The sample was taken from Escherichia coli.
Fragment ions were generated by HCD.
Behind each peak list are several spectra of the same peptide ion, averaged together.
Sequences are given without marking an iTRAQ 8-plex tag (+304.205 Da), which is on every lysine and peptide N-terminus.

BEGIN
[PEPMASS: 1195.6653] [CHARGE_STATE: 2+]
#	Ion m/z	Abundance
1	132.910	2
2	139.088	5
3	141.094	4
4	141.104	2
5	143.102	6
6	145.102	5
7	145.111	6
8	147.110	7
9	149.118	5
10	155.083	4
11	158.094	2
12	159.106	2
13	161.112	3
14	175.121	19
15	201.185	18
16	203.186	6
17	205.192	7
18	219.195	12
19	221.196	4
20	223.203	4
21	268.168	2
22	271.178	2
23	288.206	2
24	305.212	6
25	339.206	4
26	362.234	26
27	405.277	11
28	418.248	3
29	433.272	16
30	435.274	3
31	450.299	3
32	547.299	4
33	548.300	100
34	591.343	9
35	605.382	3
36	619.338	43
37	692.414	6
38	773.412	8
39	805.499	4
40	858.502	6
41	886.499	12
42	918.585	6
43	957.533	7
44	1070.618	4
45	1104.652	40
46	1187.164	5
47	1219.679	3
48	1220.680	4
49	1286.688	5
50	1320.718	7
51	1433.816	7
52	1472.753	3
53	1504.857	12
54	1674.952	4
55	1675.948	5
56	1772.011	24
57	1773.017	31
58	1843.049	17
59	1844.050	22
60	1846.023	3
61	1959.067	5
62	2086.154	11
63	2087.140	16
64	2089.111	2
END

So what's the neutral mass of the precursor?
2389.316 Da, the result of (m/z minus 1.00728) times 2.

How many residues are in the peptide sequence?
21 amino acid residues.

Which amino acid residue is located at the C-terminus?
Arginine [R].

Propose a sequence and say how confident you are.
1. GADAPGIALTDGEILSGIFLR - confident

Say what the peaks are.
155.083 = internal-PG, 158.094 = y(1)-NH3+, 175.121 = y(1)+, 268.168 = internal-PGI, 271.178 = y(2)-NH3+, 288.206 = y(2)+, 305.212 = tag ion, 339.206 = internal-APGI, 362.234 = b(1)+, 405.277 = a(2)+, 418.248 = y(3)-NH3+, 433.272 = b(2)+, 435.274 = y(3)+, 548.300 = b(3)+, 591.343 = a(4)+, 605.382 = y(5)+, 619.338 = b(4)+, 692.414 = y(6)+, 773.412 = b(6)+, 805.499 = y(7)+, 858.502 = a(7)+, 886.499 = b(7)+, 918.585 = y(8)+, 957.533 = b(8)+, 1070.618 = b(9)+, 1104.652 = y(10)+, 1187.164 = prec-NH3++, 1219.679 = y(11)+, 1220.680 = y(11)+ isotope, 1286.688 = b(11)+, 1320.718 = y(12)+, 1433.816 = y(13)+, 1472.753 = b(13)+, 1504.857 = y(14)+, 1674.952 = y(16)+, 1675.948 = y(16)+ isotope, 1772.011 = y(17)+, 1773.017 = y(17)+ isotope, 1843.049 = y(18)+, 1844.050 = y(18)+ isotope

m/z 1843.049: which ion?
Ion y(18)+ is the peak at m/z 1843.049: the last 18 residues (APGIALTDGEILSGIFLR), charge 1+.